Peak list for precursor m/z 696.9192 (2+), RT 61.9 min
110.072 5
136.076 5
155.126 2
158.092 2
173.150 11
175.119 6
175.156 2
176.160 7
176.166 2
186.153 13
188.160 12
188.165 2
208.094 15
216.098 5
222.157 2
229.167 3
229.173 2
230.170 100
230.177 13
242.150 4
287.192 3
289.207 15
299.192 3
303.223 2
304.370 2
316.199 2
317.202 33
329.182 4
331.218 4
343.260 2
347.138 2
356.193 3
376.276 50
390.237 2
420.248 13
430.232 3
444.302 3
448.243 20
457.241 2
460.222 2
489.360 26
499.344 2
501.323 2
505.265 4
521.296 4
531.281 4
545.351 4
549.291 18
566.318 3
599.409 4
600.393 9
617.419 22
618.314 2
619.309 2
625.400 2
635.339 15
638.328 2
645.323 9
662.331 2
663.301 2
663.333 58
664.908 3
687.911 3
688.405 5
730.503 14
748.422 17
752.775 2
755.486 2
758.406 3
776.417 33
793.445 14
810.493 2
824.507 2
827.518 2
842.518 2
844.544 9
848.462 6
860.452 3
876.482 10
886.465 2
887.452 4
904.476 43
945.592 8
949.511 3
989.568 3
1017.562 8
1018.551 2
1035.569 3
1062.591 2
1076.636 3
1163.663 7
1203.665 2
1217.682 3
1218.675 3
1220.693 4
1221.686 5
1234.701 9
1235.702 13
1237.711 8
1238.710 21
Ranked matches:
* (tmt)-SMTNLQIK(tmt) | 0.99
Modified residues: a TMT 6/10/11-plex tag on the N-terminus and a TMT 6/10/11-plex tag on K8
Theoretical neutral mass: 1391.8212 Da
Error: +1.9 ppm
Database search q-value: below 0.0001
Source protein: ATP-dependent RNA helicase DDX19A (DDX19A, Q9NUU7)
Organism: Homo sapiens
Precursor neutral mass: 1391.824 Da
Stretches of unproven order: none
Fragment matches: 216.10 (TN internal) | 230.17 (whole tag) | 242.15 (LQ internal) | 289.21 (a1+) | 317.20 (b1+) | 329.18 (TNL internal) | 347.14 (MTN internal) | 356.19 (NLQ internal) | 376.28 (y1+) | 420.25 (a2+) | 430.23 (b2-H2O+) | 448.24 (b2+) | 457.24 (TNLQ internal) | 460.22 (MTNL internal) | 489.36 (y2+) | 521.30 (a3+) | 531.28 (b3-H2O+) | 549.29 (b3+) | 599.41 (y3-H2O+) | 600.39 (y3-NH3+) | 617.42 (y3+) | 635.34 (a4+) | 645.32 (b4-H2O+) | 663.33 (b4+) | 687.91 (precursor-H2O++) | 688.41 (precursor-NH3++) | 730.50 (y4+) | 748.42 (a5+) | 758.41 (b5-H2O+) | 776.42 (b5+) | 827.52 (y5-NH3+) | 844.54 (y5+) | 876.48 (a6+) | 886.47 (b6-H2O+) | 887.45 (b6-NH3+) | 904.48 (b6+) | 945.59 (y6+) | 989.57 (a7+) | 1017.56 (b7+) | 1076.64 (y7+)

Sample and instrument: Species: Homo sapiens. Experimental condition: run type: fraction series; material: cells; fraction: 7. For digestion, trypsin was used. Recorded with HCD fragmentation (instrument: Q Exactive HF).